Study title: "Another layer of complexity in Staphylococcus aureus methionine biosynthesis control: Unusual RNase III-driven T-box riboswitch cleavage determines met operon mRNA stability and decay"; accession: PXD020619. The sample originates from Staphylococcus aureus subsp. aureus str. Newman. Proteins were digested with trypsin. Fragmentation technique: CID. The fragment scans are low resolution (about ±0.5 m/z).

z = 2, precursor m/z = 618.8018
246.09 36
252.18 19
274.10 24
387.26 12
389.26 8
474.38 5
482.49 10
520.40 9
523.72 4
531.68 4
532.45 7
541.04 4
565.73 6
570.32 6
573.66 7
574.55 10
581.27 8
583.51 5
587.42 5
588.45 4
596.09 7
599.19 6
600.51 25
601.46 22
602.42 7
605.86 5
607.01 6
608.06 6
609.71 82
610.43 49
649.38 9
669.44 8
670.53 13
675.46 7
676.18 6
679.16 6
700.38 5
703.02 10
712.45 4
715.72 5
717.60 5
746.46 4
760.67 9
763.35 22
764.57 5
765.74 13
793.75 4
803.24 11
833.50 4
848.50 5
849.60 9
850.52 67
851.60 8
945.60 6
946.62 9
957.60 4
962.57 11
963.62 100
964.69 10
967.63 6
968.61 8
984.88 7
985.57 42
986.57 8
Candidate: C[+57.0215]ILSNEMHPK[+8.0142]
Estimated confidence: 99%
Modified residues: carbamidomethylation on C1 and a heavy SILAC label on K10 | Precursor mass error: +0.7 ppm | Explained intensity: 58% | Backbone bonds with an ion: 7 of 9 | Neutral mass: 1235.589 Da | Residues whose order the peaks leave open: C1-I2, P9-K10
Fragment annotation:
246.09 36 a2
252.18 19 y2
274.10 24 b2
387.26 12 b3
389.26 8 y3
474.38 5 b4
482.49 10 y8^2
520.40 9 y4
523.72 4 none
531.68 4 none
532.45 7 none
541.04 4 none
565.73 6 none
570.32 6 b5-H2O
573.66 7 none
574.55 10 none
581.27 8 none
583.51 5 none
587.42 5 none
588.45 4 none
596.09 7 none
599.19 6 none
600.51 25 none
601.46 22 none
602.42 7 none
605.86 5 none
607.01 6 none
608.06 6 none
609.71 82 p-H2O^2
610.43 49 none
649.38 9 y5
669.44 8 none
670.53 13 none
675.46 7 none
676.18 6 none
679.16 6 none
700.38 5 b6-NH3
703.02 10 none
712.45 4 none
715.72 5 none
717.60 5 none
746.46 4 y6-NH3
760.67 9 none
763.35 22 y6
764.57 5 none
765.74 13 none
793.75 4 none
803.24 11 none
833.50 4 y7-NH3
848.50 5 b7
849.60 9 none
850.52 67 y7
851.60 8 y7 13C
945.60 6 y8-H2O
946.62 9 none
957.60 4 none
962.57 11 none
963.62 100 y8
964.69 10 y8 13C
967.63 6 none
968.61 8 none
984.88 7 none
985.57 42 b8
986.57 8 b8 13C